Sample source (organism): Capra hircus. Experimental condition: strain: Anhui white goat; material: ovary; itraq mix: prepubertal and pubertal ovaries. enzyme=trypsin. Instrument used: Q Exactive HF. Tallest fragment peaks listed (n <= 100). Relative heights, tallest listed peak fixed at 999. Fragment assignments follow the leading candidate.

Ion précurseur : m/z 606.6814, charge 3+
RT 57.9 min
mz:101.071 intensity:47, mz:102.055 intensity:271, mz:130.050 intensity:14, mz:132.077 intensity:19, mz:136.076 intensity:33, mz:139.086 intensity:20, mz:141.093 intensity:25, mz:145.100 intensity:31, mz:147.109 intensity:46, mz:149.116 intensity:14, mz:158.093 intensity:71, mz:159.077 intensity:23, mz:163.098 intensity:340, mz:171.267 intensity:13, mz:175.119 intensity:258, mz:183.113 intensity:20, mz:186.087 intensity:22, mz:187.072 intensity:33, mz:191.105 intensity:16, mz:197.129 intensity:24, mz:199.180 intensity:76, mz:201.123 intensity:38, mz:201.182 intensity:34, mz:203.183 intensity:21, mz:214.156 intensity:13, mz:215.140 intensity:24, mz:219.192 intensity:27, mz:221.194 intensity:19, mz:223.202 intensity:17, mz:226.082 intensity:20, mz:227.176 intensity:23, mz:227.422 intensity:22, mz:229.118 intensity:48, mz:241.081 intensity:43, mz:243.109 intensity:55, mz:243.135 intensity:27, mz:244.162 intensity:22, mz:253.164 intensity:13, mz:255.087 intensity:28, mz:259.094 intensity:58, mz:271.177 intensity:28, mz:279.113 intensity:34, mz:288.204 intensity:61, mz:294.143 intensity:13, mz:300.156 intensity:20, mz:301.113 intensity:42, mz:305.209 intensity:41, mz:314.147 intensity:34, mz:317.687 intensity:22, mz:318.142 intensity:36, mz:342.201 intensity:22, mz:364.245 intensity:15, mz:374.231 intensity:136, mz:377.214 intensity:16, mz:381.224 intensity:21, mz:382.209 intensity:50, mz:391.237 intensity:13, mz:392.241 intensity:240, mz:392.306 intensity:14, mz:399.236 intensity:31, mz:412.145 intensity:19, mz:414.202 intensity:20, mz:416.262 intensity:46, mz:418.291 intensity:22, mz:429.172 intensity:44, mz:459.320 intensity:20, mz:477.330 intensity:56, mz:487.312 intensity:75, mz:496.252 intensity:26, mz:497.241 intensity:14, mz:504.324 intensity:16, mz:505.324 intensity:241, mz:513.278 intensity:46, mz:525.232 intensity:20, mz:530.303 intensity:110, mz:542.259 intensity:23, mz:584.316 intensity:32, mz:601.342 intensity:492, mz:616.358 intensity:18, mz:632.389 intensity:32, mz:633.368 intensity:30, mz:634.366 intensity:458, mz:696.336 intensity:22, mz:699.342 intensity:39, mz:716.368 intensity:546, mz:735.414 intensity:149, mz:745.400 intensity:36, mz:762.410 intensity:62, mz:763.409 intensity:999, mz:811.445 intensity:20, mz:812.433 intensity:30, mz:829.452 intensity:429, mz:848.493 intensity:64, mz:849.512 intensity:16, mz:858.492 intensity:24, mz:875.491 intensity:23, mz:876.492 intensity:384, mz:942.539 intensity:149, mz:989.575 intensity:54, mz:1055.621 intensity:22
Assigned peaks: 175.12 y1 | 288.20 y2 | 416.26 y3 | 530.30 y4 | 601.34 y5 | 716.37 y6 | 829.45 y7 | 942.54 y8 | 1055.62 y9 | 392.24 b1 | 505.32 b2 | 634.37 b3 | 763.41 b4 | 876.49 b5 | 989.58 b6 | 158.09 y1-NH3 | 271.18 y2-NH3 | 399.24 y3-NH3 | 513.28 y4-NH3 | 584.32 y5-NH3 | 699.34 y6-NH3 | 811.45 y7-H2O | 812.43 y7-NH3 | 487.31 b2-H2O | 616.36 b3-H2O | 745.40 b4-H2O | 858.49 b5-H2O | 364.25 a1 | 477.33 a2 | 735.41 a4 | 159.08 int(DA-CO) | 186.09 int(AN) | 187.07 int(DA) | 199.18 int(LL-CO) | 201.12 int(LD-CO) | 215.14 int(LE-CO) | 227.18 int(LL) | 229.12 int(LD) | 241.08 int(EE-H2O) | 243.11 int(NQ) | 243.14 int(LE) | 259.09 int(EE) | 300.16 int(LDA) | 301.11 int(DAN) | 314.15 int(ANQ) | 342.20 int(LLD) | 429.17 int(DANQ) | 101.07 imm Q | 102.06 imm E
Candidates, best first:
* [+304.2054]-SLEELLLDANQLR 99%
Formula: C72[13C]7H136N21[15N]O26
Calculated monoisotopic mass: 1817.0201 Da
Precursor error: +1.2 ppm
Bonds covered: 12 of 12
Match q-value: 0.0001
Order taken from the database: none